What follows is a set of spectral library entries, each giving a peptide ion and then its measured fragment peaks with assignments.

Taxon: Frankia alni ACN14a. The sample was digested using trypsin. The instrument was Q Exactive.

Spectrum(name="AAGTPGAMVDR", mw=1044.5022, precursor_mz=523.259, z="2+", mz=[86.10, 115.09, 129.10, 131.08, 143.08, 145.10, 155.08, 159.08, 169.13, 173.09, 175.12, 187.14, 197.13, 200.10, 204.13, 212.10, 215.14, 255.15, 256.13, 283.14, 284.12, 301.15, 329.16, 344.19, 373.19, 414.70, 415.22, 415.73, 443.22, 514.29, 591.29, 633.32, 634.32, 646.38, 648.31, 733.39, 745.36, 830.45, 874.49, 903.44], abundance=[193, 266, 141, 187, 316, 87, 152, 135, 224, 73, 504, 135, 114, 198, 82, 69, 81, 91, 147, 111, 72, 197, 76, 109, 468, 73, 73, 169, 119, 306, 85, 108, 182, 79, 262, 67, 1000, 113, 75, 103], assignment=["", "a2", "", "int GT-CO", "b2", "", "int PG", "int GT", "", "", "y1", "", "", "b3", "", "", "", "", "int GTP", "b4-H2O", "", "b4", "", "", "y7++", "y8-H2O++", "", "", "y9-H2O++", "", "y5", "", "", "", "y6", "", "y7", "", "", "y9"])
Confidence: very strong

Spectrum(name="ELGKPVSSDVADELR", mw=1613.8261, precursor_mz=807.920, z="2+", mz=[129.10, 136.08, 141.10, 169.10, 175.12, 185.17, 186.12, 197.13, 215.14, 225.12, 226.12, 243.13, 268.17, 288.20, 392.23, 410.24, 417.24, 594.30, 636.32, 686.86, 700.34, 700.84, 701.34, 702.38, 734.00, 790.40, 798.92, 817.40, 904.44, 991.47, 1018.59, 1019.57, 1040.44, 1090.54, 1155.46, 1175.55, 1176.59, 1187.59, 1189.58, 1372.71], abundance=[508, 19, 20, 41, 115, 21, 686, 22, 90, 61, 25, 23, 24, 56, 20, 44, 85, 54, 24, 19, 19, 69, 121, 83, 24, 21, 185, 23, 45, 136, 87, 19, 22, 63, 21, 19, 28, 1000, 19, 18], assignment=["", "", "", "", "y1", "", "int GK", "int PV", "a2", "b2-H2O", "", "b2", "", "y2", "", "b4-H2O", "y3", "y11++", "", "y13++", "", "", "", "y6", "", "", "precursor-H2O++", "y7", "y8", "y9", "", "", "", "y10", "", "", "", "y11", "", "y13"])
Confidence: very strong

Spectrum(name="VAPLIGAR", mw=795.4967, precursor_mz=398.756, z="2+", mz=[70.07, 72.08, 86.10, 141.10, 143.12, 158.09, 159.11, 169.10, 171.11, 175.12, 183.15, 211.14, 215.34, 229.13, 232.14, 246.16, 268.17, 286.15, 303.18, 313.70, 324.23, 349.22, 388.23, 416.26, 529.35, 609.36, 626.40], abundance=[636, 399, 90, 17, 415, 17, 41, 32, 244, 110, 698, 461, 31, 11, 38, 11, 11, 27, 302, 807, 38, 13, 16, 1000, 464, 14, 381], assignment=["immonium P", "immonium V", "immonium L/I", "int AP-CO", "a2", "y1-NH3", "", "int AP", "b2", "y1", "int PL-CO", "int PL", "", "y2-NH3", "", "y2", "b3", "y3-NH3", "y3", "y6++", "int PLI", "y7++", "", "y4", "y5", "", "y6"])
Confidence: very strong

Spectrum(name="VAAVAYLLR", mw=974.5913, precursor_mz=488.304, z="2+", mz=[70.07, 72.08, 86.10, 101.07, 102.06, 110.07, 115.09, 120.08, 129.07, 129.10, 136.08, 141.10, 143.08, 143.12, 155.08, 159.09, 169.10, 171.11, 175.12, 197.13, 199.18, 200.10, 242.15, 301.16, 313.22, 358.15, 401.29, 403.23, 419.00, 454.77, 511.32, 564.35, 567.86, 632.38, 635.39, 637.35, 708.39, 734.46, 805.49, 876.53], abundance=[335, 985, 650, 67, 95, 66, 77, 169, 142, 77, 126, 85, 66, 876, 100, 326, 75, 1000, 440, 119, 66, 68, 559, 66, 68, 142, 76, 74, 117, 159, 197, 207, 182, 72, 688, 128, 98, 240, 473, 164], assignment=["", "immonium V", "immonium L/I", "", "", "", "int AA-CO", "", "", "", "immonium Y", "", "int AA", "a2", "", "", "", "b2", "y1", "", "", "", "b3", "", "", "", "y3", "", "", "", "", "y4", "", "", "y5", "", "", "y6", "y7", "y8"])
Confidence: very strong

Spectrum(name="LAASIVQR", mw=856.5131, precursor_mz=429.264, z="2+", mz=[70.07, 72.08, 73.05, 84.05, 86.10, 91.06, 101.07, 102.06, 120.08, 129.10, 143.12, 147.11, 149.04, 157.13, 167.06, 171.11, 175.12, 185.13, 218.15, 278.69, 286.15, 321.14, 341.02, 345.22, 359.03, 378.65, 402.25, 411.18, 416.26, 419.73, 437.23, 455.24, 515.33, 526.31, 556.37, 576.29, 602.36, 673.40, 675.36, 744.44], abundance=[131, 375, 63, 71, 1000, 89, 44, 111, 86, 55, 63, 51, 62, 607, 89, 48, 214, 552, 51, 50, 47, 47, 75, 71, 520, 89, 162, 81, 46, 75, 74, 119, 99, 73, 86, 106, 224, 291, 59, 84], assignment=["", "immonium V", "", "immonium Q-NH3", "immonium L/I", "", "immonium Q", "", "", "", "", "", "", "a2", "", "", "y1", "b2", "", "", "y2-NH3", "", "", "", "", "", "y3", "", "", "", "", "", "y4", "", "", "", "y5", "y6", "", "y7"])
Confidence: very strong